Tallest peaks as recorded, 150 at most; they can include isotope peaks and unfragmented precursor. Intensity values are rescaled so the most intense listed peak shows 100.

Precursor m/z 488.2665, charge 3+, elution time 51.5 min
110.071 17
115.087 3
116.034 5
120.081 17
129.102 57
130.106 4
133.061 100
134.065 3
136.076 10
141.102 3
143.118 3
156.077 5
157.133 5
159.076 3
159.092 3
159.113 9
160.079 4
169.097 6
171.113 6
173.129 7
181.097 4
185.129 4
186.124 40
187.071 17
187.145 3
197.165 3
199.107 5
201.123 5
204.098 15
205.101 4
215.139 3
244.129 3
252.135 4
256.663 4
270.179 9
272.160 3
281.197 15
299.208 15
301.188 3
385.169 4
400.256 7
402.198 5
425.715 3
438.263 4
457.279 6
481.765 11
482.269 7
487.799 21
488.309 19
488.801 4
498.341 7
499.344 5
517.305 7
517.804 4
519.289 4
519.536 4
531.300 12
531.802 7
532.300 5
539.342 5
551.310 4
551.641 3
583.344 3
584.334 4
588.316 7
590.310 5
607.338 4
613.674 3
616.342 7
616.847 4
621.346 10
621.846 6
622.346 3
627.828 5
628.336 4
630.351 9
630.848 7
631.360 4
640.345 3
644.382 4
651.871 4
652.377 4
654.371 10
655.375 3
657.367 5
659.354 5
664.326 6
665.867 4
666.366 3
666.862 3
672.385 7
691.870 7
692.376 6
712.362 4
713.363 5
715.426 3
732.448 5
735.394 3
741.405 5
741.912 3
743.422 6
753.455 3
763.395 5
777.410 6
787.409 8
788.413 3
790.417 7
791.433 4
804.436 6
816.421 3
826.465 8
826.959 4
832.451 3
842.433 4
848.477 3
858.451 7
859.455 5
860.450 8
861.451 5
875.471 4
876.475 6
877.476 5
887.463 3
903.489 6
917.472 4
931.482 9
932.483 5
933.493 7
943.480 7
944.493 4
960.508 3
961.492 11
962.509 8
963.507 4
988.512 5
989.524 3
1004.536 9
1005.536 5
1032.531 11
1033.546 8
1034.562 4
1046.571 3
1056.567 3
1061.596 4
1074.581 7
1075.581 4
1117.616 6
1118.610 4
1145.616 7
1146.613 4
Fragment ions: 133.061 is y1; 204.098 is y2; 402.198 is y4; 657.367 is y6; 804.436 is y7; 875.471 is y8; 186.124 is b2; 299.208 is b3; 400.256 is b4; 457.279 is b5; 588.316 is b6; 659.354 is b7; 481.765 is b9++; 1061.596 is b10; 531.300 is b10++; 630.351 is b12++; 665.867 is b13++; 116.034 is y1-NH3; 187.071 is y2-NH3; 385.169 is y4-NH3; 640.345 is y6-NH3; 787.409 is y7-NH3; 858.451 is y8-NH3; 988.512 is y9-H2O; 169.097 is b2-NH3; 281.197 is b3-H2O; 141.102 is b3-H2O++; 621.346 is b12-H2O++; 631.360 is a7; 159.076 is internal-TG; 171.113 is internal-PT-CO; 181.097 is internal-PT-H2O; 187.145 is internal-LT-CO; 199.107 is internal-PT; 215.139 is internal-LT; 272.160 is internal-LTG; 120.081 is imm F; 134.065 is y1 13C; 205.101 is y2 13C; 482.269 is b9++ 13C; 531.802 is b10++ 13C; 532.300 is b10++ 13C2; 621.846 is b12-H2O++ 13C; 622.346 is b12-H2O++ 13C2; 630.848 is b12++ 13C; 666.366 is b13++ 13C; 666.862 is b13++ 13C2; 788.413 is y7-NH3 13C; 859.455 is y8-NH3 13C; 989.524 is y9-H2O 13C
Best hit: GKLTGMAFRVPTAN
Assignment confidence: 99%
Alternative assignments: none close
Calculated mass: 1461.7762 Da
Share of listed intensity explained: 42%
Backbone bonds with an ion: 11 of 13
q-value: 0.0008
Precursor neutral mass: 1461.778 Da
Residues the ladder does not order: G1-K2, P11-T12

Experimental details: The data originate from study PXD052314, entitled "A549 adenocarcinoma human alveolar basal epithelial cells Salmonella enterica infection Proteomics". The study's record names Escherichia coli and Homo sapiens. Conditions of this sample: strain: A549; material: cells. Undigested sample; no protease applied. The peptide ions were fragmented by HCD; the mass spectrometer was Orbitrap Exploris 480.